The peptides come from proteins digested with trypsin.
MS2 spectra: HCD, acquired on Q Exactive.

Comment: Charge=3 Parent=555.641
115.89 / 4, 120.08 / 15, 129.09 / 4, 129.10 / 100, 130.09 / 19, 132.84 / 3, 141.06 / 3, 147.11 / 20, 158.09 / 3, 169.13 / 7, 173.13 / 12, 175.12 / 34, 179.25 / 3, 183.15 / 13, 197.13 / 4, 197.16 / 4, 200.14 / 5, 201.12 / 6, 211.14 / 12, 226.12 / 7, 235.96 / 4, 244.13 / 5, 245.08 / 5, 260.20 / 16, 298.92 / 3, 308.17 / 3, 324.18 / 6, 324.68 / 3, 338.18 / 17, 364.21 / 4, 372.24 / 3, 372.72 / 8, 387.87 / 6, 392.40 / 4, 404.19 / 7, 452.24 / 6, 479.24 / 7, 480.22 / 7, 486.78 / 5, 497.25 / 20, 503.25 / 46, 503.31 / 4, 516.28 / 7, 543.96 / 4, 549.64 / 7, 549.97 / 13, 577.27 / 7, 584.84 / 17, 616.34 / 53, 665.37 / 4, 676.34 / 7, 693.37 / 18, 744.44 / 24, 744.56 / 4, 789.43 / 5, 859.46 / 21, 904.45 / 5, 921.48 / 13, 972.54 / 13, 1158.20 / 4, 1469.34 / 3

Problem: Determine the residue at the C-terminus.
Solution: Arginine, symbol R.

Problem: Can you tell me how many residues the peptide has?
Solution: 14 residues in total.

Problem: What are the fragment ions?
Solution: 158.09 y1-17, 169.13 int(PV-28), 175.12 y1, 197.13 int(PV), 226.12 b2, 244.13 int(DK), 338.18 b6-18^2+, 364.21 b3-18, 372.72 y6^2+, 404.19 y3, 452.24 b8-18^2+, 479.24 b4-18, 480.22 b4-17, 486.78 y8^2+, 497.25 b4, 503.25 y4, 516.28 b9-18^2+, 549.64 parent-18^3+, 549.97 parent-17^3+, 577.27 b5-17, 584.84 y10^2+, 616.34 y5, 665.37 a6, 676.34 b6-17, 693.37 b6, 744.44 y6, 789.43 b7-17, 859.46 y7, 904.45 b8-17, 921.48 b8, 972.54 y8

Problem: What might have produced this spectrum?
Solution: {"QPRDPVLDKLVNDR": "99%"}

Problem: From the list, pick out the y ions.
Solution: y1, y3, y4, y5, y6, y7, y8 and y10.

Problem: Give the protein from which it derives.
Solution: Sodium/potassium-transporting ATPase subunit alpha (TRIADDRAFT_63163, B3RIH3, Trichoplax adhaerens), residues 802 to 815.